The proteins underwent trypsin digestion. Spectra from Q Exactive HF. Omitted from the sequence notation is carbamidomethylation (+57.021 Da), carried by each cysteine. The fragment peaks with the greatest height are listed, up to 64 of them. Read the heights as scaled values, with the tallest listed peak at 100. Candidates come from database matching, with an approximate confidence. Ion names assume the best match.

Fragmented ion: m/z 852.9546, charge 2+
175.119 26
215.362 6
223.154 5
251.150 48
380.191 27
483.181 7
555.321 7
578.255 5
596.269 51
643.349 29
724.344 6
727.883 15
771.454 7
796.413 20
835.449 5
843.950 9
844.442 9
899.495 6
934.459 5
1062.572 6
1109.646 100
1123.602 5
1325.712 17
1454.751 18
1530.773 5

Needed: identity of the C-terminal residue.
Arginine, R.

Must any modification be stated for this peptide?
No modification to report.

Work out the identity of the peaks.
{"175.12": "y1", "223.15": "a2", "251.15": "b2", "380.19": "b3", "483.18": "int HETD", "555.32": "y9^2", "578.26": "b5-H2O", "596.27": "b5", "643.35": "y5", "727.88": "y12^2", "771.45": "y6", "796.41": "y13^2", "843.95": "precursor-H2O^2", "844.44": "precursor-NH3^2", "899.50": "y7", "934.46": "b8", "1062.57": "b9", "1109.65": "y9", "1325.71": "y11", "1454.75": "y12", "1530.77": "b13"}

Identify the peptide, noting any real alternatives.
LHETDPLQKPKQDR
Confidence in the match: almost certain, 99%

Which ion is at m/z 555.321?
The annotation at m/z 555.321 is y9^2, which stands for the last 9 residues (PLQKPKQDR), charge 2+.

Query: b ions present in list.
b2, b3, b5, b8, b9 and b13.

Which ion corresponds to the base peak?
The peak at m/z 1109.646 is assigned to y9, which represents the last 9 residues (PLQKPKQDR), charge 1+.